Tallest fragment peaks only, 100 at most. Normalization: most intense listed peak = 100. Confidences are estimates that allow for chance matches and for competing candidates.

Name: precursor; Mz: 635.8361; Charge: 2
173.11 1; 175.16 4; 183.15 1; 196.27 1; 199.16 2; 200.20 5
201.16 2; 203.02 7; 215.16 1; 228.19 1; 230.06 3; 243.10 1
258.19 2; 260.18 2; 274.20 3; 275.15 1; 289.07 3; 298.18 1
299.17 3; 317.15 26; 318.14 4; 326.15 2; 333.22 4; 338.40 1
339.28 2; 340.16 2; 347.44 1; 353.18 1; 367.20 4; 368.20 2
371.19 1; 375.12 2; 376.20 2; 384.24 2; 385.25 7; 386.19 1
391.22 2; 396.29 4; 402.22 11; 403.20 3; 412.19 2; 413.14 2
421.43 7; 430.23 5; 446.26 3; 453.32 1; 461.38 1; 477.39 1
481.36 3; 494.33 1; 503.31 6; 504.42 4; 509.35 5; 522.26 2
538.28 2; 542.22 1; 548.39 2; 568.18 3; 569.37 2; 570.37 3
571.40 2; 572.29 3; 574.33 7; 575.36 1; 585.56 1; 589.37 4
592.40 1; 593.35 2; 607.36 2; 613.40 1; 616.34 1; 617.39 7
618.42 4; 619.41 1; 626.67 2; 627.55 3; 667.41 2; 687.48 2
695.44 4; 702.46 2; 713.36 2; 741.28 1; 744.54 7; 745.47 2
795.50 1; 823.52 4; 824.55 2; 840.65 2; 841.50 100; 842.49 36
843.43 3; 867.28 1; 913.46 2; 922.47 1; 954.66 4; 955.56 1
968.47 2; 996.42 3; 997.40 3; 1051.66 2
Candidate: SDNIPGIAGIGEK
Assignment confidence: very high, 99%
PTMs: none
Theoretical neutral mass: 1269.6565 Da
Bonds covered: 9 of 12
Fragment matches:
333.22	y3
446.26	y4
503.31	y5
574.33	y6
687.48	y7
744.54	y8
841.50	y9
954.66	y10
203.02	b2
317.15	b3
430.23	b4
823.52	y9-H2O
299.17	b3-H2O
412.19	b4-H2O
509.35	b5-H2O
175.16	a2
289.07	a3
402.22	a4
575.36	y6+i
745.47	y8+i
842.49	y9+i
955.56	y10+i

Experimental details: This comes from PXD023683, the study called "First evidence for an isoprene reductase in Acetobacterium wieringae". Recorded for this sample: organism: enrichment culture (Acetobacterium wieringae and Comamonas sp.); material: cells; medium: H2/bicarbonate minimal medium; treatment: no isoprene; time: 10 days. Protein cleavage by trypsin. Recorded with HCD fragmentation (instrument: Orbitrap Fusion Lumos). Fragments were measured at unit resolution, so match them within 0.5 m/z.